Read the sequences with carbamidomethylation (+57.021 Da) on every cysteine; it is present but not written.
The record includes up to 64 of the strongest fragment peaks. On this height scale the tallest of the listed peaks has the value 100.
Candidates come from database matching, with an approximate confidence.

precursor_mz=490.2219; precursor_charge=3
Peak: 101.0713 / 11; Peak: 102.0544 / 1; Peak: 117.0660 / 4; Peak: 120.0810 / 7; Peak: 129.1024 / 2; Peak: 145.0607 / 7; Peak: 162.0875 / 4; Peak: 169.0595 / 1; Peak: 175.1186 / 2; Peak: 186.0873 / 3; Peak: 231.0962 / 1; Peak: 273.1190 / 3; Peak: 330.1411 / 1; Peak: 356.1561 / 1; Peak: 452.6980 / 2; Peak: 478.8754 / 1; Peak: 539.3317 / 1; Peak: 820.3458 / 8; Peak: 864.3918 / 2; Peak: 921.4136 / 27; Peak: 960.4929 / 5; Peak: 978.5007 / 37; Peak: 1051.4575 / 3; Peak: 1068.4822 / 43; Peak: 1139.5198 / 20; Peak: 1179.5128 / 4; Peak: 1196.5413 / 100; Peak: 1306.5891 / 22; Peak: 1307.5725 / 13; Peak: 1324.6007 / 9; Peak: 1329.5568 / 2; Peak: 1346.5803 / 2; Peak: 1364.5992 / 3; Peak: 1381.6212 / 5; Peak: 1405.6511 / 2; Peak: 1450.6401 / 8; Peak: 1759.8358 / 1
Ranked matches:
1. SGQGAFGNMCR(+14.02)GGR - 80%
Precursor neutral mass: 1467.644 Da
Fragment ions:
  175.1186 y1
  864.3918 y7
  921.4136 y8
  1068.4822 y9
  1139.5198 y10
  1196.5413 y11
  1324.6007 y12
  1381.6212 y13
  145.0607 b2
  273.1190 b3
  330.1411 b4
  452.6980 y8-NH3++
  1051.4575 y9-NH3
  1179.5128 y11-NH3
  1307.5725 y12-NH3
  1364.5992 y13-NH3
  117.0660 a2
  186.0873 internal-GQ
  101.0713 immonium Q
  120.0810 immonium F

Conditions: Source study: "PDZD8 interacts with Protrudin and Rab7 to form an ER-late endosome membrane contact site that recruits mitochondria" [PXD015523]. The sample comes from Homo sapiens. The study identifies interaction partners of the ER protein PDZD8 and of Protrudin (ZFYVE27) to characterise an ER–late endosome membrane contact site. Endogenous proteins were immunoprecipitated from crosslinked HCT116 cells with anti-PDZD8 or anti-Protrudin antibodies, or without antibody as control, in three biological replicates each, and analysed by label-free mass spectrometry. Sample details: strain: HCT116; material: cells; treatment: DSP crosslinking; extract: immunoprecipitation, on-bead tryptic digest. The protease here was trypsin. Mass spectrometer: Q Exactive Plus. Fragments with a clear isotope pattern were recalculated as singly charged ions.